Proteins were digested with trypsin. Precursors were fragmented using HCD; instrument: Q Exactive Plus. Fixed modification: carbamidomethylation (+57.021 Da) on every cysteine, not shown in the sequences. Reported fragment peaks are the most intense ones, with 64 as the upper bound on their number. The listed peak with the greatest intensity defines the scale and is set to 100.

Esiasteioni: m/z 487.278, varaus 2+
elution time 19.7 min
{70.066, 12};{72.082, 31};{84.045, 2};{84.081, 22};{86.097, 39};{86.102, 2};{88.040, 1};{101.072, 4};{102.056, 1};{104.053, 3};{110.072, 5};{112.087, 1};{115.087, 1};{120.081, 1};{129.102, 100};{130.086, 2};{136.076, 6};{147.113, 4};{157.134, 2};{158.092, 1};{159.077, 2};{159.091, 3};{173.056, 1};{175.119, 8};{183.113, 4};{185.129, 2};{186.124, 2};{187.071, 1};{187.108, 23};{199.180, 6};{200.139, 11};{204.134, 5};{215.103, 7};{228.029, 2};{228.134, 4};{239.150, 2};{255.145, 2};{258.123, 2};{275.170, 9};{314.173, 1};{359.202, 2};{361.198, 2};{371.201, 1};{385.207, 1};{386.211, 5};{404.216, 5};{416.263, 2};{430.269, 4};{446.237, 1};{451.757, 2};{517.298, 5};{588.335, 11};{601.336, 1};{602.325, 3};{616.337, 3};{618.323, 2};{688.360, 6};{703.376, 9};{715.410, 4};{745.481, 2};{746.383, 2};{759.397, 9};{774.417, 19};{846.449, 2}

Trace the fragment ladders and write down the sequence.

In neutral form, the 2+ precursor at m/z 487.278 has a mass of 972.541 Da.

y series, reading in from the C-terminus, initial value water plus a proton (19.018):
y1 147.113: +128.095 = K
y2 204.134: +57.021 = G
y3 275.170: +71.036 = A
y4 404.216: +129.046 = E
y5 517.298: +113.082 = L/I
y6 588.335: +71.037 = A
y7 774.417: +186.082 = W
MH+ minus the last y ion: 199.13 = a gap (could be A + K, in either order)

b fragments, read from the N-terminus, starting with one proton (1.007):
b2 200.139: +199.132 = a gap (could be A + K, in either order)
b3 386.211: +186.072 = W

Result: [199.132]WALEAGK, incomplete where a mass is shown. L is written for L/I.

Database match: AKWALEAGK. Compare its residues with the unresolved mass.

199.132 = AK (calculated 199.132)
Total: 972.539 Da calculated, 972.541 Da from the precursor.

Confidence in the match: secure, 99%
Peak annotations:
84.045,E-18 immonium
84.081,K-17 immonium
86.097,L/I immonium
102.056,E immonium
129.102,y1-18
130.086,y1-17
147.113,y1
159.091,W immonium
183.113,b2-17
186.124,y2-18
187.108,y2-17
200.139,b2
204.134,y2
275.170,y3
314.173,int(ALE)
385.207,int(ALEA)
386.211,b3
404.216,y4
451.757,y8^2
517.298,y5
588.335,y6
774.417,y7